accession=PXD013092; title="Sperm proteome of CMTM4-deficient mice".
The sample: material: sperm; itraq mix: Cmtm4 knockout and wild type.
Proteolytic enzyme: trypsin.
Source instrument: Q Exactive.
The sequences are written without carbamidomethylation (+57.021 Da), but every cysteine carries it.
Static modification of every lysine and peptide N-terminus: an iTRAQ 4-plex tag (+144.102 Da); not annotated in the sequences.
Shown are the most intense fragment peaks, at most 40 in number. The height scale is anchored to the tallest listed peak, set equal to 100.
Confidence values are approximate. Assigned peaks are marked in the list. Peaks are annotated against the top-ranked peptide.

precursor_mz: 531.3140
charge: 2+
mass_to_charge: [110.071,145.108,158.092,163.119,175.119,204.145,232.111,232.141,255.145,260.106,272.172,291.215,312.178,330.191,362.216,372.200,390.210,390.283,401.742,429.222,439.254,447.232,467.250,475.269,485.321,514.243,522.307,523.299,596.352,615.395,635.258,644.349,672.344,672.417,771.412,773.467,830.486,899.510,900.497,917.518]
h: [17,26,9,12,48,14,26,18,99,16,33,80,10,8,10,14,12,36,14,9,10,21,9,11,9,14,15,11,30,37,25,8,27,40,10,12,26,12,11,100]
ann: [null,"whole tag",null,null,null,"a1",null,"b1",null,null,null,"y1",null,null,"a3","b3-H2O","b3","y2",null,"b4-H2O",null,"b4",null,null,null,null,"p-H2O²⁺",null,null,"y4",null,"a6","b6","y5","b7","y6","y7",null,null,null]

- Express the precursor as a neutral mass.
  The m/z less the proton mass (1.00728), all multiplied by 2, is 1060.613 Da.

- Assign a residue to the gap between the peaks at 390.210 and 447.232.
  They sit 57.022 apart, and that matches glycine (G) (residue mass 57.021).

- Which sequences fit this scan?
  SGTGPQVK
How sure: near certain

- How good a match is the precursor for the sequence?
  Calculation gives m/z 531.3133, hence an error of +1.3 ppm.

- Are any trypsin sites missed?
  There are none.